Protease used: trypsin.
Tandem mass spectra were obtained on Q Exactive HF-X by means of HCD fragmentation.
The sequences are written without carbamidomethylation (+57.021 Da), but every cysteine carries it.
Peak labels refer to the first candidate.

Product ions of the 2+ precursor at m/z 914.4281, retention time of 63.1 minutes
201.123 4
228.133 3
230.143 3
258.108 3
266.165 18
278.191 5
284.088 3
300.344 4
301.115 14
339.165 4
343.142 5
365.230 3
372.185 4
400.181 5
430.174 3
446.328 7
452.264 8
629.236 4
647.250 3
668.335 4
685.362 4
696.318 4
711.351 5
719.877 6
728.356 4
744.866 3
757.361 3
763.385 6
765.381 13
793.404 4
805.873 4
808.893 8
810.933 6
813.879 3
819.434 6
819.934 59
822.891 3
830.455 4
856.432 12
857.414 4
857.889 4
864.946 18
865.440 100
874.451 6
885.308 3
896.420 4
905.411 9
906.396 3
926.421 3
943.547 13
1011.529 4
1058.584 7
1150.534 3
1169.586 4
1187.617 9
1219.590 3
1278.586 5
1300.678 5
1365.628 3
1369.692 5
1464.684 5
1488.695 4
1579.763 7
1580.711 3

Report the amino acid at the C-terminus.
Lysine (K).

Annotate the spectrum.
y(2)	266.165
y(3)	365.230
y(4)	452.264
y(6)	668.335
y(7)	830.455
y(8)	943.547
y(9)	1058.584
y(10)	1187.617
y(11)	1300.678
y(14)²⁺	857.889
b(2)	201.123
b(7)	885.308
y(10)-H2O	1169.586
y(12)-H3PO4²⁺	685.362
y(13)-H3PO4²⁺	765.381
y(14)-H3PO4²⁺	808.893
b(3)-H2O	343.142
b(4)-H3PO4	430.174
b(11)-H3PO4	1278.586
b(12)-H3PO4	1365.628
b(13)-H3PO4	1464.684
b(14)-H3PO4	1579.763
precursor-H3PO4²⁺	865.440
precursor-H2O²⁺	905.411

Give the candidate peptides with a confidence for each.
LSCS[Phospho]LEDLR[Label:13C(6)]SESVDK[Label:2H(4)]
Confidence: 99%
Lower-ranked matches: none found

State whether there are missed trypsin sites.
No.